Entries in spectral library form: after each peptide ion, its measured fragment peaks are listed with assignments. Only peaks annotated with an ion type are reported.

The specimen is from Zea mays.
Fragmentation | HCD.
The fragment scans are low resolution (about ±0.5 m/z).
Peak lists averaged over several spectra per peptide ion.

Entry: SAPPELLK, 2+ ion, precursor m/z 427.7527
141.1 39 b2-H2O
147.2 247 y1
159.1 230 b2
243.2 44 y2-NH3
260.2 89 y2
300.3 145 y5^2+
348.7 593 y6^2+
373.4 150 y3
484.4 38 y4-H2O
502.4 81 y4
581.5 29 y5-H2O
599.5 999 y5
600.5 205 y5 isotope
678.5 101 y6-H2O
696.5 830 y6
697.5 184 y6 isotope
Estimated confidence: 99%

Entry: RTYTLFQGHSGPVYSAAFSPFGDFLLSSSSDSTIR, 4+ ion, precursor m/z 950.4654
175.2 117 y1
476.4 247 y4
504.3 137 b4-H2O
591.4 119 y5
678.5 192 y6
723.2 398 b13^2+
765.5 329 y7
804.7 307 b14^2+
848.2 212 b15^2+
852.5 449 y8
853.5 180 y8 isotope
883.8 434 b16^2+
919.3 999 b17^2+
939.5 951 y9
940.5 370 y9 isotope
992.8 672 b18^2+
1027.3 635 b19-H2O^2+
1036.3 818 b19^2+
1052.6 594 y10
1053.6 253 y10 isotope
1165.7 212 y11
1244.4 629 b23^2+
1318.0 320 b24^2+
1374.4 147 b25^2+
Estimated confidence: 99%